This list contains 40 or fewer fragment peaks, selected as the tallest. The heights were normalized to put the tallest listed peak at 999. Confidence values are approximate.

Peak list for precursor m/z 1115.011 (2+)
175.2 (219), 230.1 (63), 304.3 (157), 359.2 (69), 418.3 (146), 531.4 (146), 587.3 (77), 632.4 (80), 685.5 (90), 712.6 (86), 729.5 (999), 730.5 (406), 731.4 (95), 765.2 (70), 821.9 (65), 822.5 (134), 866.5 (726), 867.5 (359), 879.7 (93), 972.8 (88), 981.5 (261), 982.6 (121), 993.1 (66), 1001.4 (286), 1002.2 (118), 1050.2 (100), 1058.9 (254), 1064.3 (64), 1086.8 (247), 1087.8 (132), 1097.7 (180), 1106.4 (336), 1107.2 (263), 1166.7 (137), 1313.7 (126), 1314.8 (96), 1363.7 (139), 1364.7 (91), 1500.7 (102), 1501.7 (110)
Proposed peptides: {"INNEDNSQFK[+58.0055]DHPTLNER": 0.70, "anything else": 0.30}
Precursor neutral mass: 2228.007 Da
Fragment annotation:
175.2: y1
304.3: y2
418.3: y3
531.4: y4
632.4: y5
729.5: y6
866.5: y7
981.5: y8
1314.8: y10
765.2: y12^2+
822.5: y13^2+
1363.7: b11
1500.7: b12
1106.4: parent-H2O^2+
730.5: y6 iso1
867.5: y7 iso1
982.6: y8 iso1
1364.7: b11 iso1
1501.7: b12 iso1

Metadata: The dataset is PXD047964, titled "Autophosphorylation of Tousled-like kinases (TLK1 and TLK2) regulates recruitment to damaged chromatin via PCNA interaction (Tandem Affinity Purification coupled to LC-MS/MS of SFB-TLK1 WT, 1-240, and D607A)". In terms of species, the sample is from Homo sapiens. The digestion used trypsin. Instrument | Orbitrap Fusion Lumos. Fragment tolerance: 0.5 m/z.